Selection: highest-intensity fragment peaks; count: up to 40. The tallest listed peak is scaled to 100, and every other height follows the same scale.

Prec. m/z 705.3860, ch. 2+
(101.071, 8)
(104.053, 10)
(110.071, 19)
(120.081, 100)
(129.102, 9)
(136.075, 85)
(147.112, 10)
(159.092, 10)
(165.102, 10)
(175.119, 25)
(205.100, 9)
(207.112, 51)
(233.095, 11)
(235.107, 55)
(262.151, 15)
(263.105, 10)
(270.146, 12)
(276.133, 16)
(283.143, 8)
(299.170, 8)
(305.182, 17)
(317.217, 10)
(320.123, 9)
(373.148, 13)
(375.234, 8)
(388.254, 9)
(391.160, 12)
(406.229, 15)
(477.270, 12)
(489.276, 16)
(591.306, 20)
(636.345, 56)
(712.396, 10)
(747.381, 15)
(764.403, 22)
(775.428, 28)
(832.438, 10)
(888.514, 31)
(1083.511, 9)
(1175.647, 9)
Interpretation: YASSILALNATTGK, probability 0.99
Mods: none
Molecular formula: C62H104N16O21
Precursor mass error: +0.9 ppm
Intensity explained: 44%
Bond coverage: 8 of 13
Observed mass: 1408.757 Da
Order taken from the database: Y1-A2, S3-I5, A7-L8, T12-G13
Peaks accounted for: y1-18 = 129.10, imm. Y = 136.08, y1 = 147.11, a2 = 207.11, b2 = 235.11, ALN internal = 299.17, y3 = 305.18, b4-18 = 391.16, y4 = 406.23, y5 = 477.27, y6 = 591.31, y8 = 775.43, y9 = 888.51

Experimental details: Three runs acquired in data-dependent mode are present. Protease: trypsin. Fragmentation used: HCD.